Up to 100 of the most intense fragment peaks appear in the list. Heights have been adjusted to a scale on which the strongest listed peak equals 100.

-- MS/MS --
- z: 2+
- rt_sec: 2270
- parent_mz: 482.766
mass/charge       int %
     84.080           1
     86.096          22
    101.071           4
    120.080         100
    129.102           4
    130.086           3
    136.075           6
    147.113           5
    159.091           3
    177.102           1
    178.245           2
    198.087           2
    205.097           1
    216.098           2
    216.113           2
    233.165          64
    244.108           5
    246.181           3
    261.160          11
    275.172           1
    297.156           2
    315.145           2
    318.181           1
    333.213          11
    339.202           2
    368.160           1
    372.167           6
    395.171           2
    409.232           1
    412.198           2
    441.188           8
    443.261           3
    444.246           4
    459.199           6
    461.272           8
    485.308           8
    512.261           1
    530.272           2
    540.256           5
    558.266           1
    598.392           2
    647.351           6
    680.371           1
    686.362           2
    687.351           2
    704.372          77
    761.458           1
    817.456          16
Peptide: FLGWQSVK
Match confidence: high
Mods: none
Chemical formula: C47H69N11O11
Monoisotopic mass: 963.5178 Da
Share of listed intensity explained: 89%
Observed mass: 963.517 Da
Cleavage: one end was not made by the enzyme
Labelled peaks: 84.08 K-NH3 immonium | 86.10 L/I immonium | 101.07 Q immonium | 120.08 F immonium | 129.10 y1-H2O+ | 130.09 y1-NH3+ | 147.11 y1+ | 159.09 W immonium | 198.09 internal-QS-H2O | 216.10 internal-QS | 216.11 internal-GW-CO | 233.17 a2+ | 244.11 internal-GW | 246.18 y2+ | 261.16 b2+ | 315.15 internal-WQ | 318.18 b3+ | 333.21 y3+ | 372.17 internal-GWQ | 409.23 y7++ | 443.26 y4-H2O+ | 444.25 y4-NH3+ | 459.20 internal-GWQS | 461.27 y4+ | 647.35 y5+ | 686.36 y6-H2O+ | 687.35 y6-NH3+ | 704.37 y6+ | 817.46 y7+

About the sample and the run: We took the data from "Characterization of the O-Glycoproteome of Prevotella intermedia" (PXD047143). The sample is from Prevotella intermedia ATCC 25611 = DSM 20706. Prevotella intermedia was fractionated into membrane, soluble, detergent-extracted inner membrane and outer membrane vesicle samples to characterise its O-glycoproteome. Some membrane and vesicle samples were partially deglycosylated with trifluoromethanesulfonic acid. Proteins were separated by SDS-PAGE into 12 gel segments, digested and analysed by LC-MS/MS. Conditions of this sample: strain: ATCC 25611. Protein digestion was performed with trypsin. Measured on Orbitrap Fusion Lumos.